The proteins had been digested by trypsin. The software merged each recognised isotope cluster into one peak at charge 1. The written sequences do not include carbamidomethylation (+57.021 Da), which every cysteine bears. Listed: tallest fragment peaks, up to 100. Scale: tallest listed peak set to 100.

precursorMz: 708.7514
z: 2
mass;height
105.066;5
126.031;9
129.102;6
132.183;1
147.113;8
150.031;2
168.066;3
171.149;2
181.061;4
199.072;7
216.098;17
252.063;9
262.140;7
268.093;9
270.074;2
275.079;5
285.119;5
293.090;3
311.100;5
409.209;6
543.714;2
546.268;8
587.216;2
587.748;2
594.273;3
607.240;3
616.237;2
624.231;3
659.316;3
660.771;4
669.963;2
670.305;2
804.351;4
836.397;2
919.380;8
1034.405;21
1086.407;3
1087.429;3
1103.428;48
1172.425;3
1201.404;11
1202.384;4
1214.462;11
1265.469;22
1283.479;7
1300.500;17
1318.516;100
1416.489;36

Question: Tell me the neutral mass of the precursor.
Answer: Result 1415.488 Da; calc: (m/z − 1.00728) × 2.

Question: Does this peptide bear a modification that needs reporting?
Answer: Yes, the peptide has phosphorylation on S3.

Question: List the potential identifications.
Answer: SQS[+79.9663]DDEEHFDK
Match confidence: 99%

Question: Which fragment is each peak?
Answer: 129.102 y1-H2O+ | 147.113 y1+ | 199.072 b2-NH3+ | 216.098 b2+ | 262.140 y2+ | 285.119 b3-H3PO4+ | 409.209 y3+ | 546.268 y4+ | 804.351 y6+ | 919.380 y7+ | 1034.405 y8+ | 1103.428 y9-H3PO4+ | 1201.404 y9+ | 1416.489 prec+